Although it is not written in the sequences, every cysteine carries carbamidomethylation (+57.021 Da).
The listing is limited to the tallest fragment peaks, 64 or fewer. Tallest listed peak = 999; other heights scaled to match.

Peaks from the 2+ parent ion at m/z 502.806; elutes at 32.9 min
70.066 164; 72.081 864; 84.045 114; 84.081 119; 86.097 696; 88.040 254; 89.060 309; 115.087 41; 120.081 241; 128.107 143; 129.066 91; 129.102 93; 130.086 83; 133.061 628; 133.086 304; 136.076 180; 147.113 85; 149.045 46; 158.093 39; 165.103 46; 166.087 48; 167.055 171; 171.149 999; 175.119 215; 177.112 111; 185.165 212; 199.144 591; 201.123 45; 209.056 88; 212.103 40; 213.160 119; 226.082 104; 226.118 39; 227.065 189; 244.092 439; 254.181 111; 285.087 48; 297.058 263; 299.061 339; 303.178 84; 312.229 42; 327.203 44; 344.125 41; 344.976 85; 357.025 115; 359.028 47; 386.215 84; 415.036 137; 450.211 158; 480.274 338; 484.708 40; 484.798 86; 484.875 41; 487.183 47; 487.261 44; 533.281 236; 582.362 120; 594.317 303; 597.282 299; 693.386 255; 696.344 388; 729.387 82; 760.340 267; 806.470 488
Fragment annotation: y(2) +TK(+6) at 254.181, y(4) +PE at 480.274, y(5) +N at 594.317, y(6) +V at 693.386, y(7) +I at 806.470, b(2) +VV at 199.144, b(3) +I at 312.229, a(2) at 171.149, IVN internal at 327.203, Imm-P at 70.066, Imm-V at 72.081, Imm-E-H2O at 84.045, Imm-L/I at 86.097
Peptide candidates:
#1 VVIVNPETK(+6) [99%]
Modifications: a heavy SILAC label on K9
Explained intensity: 40%
Organism: Mus musculus
Order taken from the database: P6-E7, T8-K9

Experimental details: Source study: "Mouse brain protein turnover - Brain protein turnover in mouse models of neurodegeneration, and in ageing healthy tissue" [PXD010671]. In terms of species, the sample is from Mus musculus. Conditions of this sample: medium: heavy lysine (13C6-lysine) diet. Protease used: trypsin. Instrument and fragmentation method: Q Exactive, HCD.